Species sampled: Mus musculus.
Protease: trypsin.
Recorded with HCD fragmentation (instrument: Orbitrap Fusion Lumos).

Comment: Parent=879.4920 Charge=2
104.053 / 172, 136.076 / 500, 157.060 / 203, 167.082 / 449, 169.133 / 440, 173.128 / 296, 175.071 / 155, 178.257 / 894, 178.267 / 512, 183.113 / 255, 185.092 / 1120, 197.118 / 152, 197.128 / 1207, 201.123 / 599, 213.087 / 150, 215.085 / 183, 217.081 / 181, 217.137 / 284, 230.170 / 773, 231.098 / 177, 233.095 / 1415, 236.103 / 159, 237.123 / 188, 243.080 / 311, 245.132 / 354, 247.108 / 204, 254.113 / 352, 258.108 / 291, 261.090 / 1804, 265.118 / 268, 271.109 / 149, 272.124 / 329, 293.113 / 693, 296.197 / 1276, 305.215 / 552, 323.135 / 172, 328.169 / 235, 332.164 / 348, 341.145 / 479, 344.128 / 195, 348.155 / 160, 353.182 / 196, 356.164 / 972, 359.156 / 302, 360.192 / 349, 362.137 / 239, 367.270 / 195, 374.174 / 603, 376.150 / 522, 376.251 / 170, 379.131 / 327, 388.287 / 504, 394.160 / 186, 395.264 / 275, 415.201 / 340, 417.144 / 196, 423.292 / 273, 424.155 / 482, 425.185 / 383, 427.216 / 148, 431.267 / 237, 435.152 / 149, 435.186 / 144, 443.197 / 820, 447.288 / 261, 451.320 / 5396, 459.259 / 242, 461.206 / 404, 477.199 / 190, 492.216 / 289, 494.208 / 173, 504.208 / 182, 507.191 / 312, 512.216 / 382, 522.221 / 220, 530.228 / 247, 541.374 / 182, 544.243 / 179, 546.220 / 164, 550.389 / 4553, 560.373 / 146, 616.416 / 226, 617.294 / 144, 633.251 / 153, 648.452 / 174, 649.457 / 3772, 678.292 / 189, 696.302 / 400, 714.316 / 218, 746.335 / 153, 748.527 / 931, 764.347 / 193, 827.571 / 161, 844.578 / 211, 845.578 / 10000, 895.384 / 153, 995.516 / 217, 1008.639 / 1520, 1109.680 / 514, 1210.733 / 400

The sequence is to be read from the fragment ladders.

A precursor at m/z 879.4920 with charge 2+ means a neutral mass of 1756.969 Da.

y ladder as read from the C-terminus, with water plus a proton (19.018) as the base:
y1 451.320: +432.302 = K(+304.21)
y2 550.389: +99.069 = V
y3 649.457: +99.068 = V
y4 748.527: +99.070 = V
y5 845.578: +97.051 = P
y6 1008.639: +163.061 = Y
y7 1109.680: +101.041 = T
y8 1210.733: +101.053 = T
The last y ion falls 547.24 short of MH+, which corresponds to an open gap

Stepping through the b ions from the N-terminus, beginning from a proton (1.007):
b2 261.090: +260.083 = possibly E + M
b3 374.174: +113.084 = L/I
b4 461.206: +87.032 = S

Across the two ladders, b 461.206 to the complement of y 1210.733: 87.04 = S

Result: [260.083]LSSTTYPVVVK[TMTpro], incomplete where a mass is shown. L is written for L/I.

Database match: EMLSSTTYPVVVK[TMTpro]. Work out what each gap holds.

260.083 = EM (calculated 260.083)
Whole peptide: calculated 1756.961 Da, measured 1756.969.

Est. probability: 99%
Assigned peaks: 104.053 (imm(M)); 136.076 (imm(Y)); 157.060 (SS-H2O internal); 169.133 (PV-CO internal); 173.128 (LS-CO internal); 175.071 (SS internal); 183.113 (LS-H2O internal); 197.128 (PV internal); 201.123 (LS internal); 217.137 (ML-CO internal); 233.095 (a2); 237.123 (TY-CO internal); 243.080 (b2-H2O); 245.132 (ML internal); 247.108 (TY-H2O internal); 261.090 (b2); 265.118 (TY internal); 296.197 (PVV internal); 305.215 (cleaved tag); 332.164 (MLS internal); 356.164 (b3-H2O); 360.192 (YPV internal); 374.174 (b3); 395.264 (PVVV internal); 443.197 (b4-H2O); 451.320 (y1); 459.259 (YPVV internal); 461.206 (b4); 530.228 (b5-H2O); 550.389 (y2); 649.457 (y3); 748.527 (y4); 845.578 (y5); 895.384 (b8-H2O); 1008.639 (y6); 1109.680 (y7); 1210.733 (y8)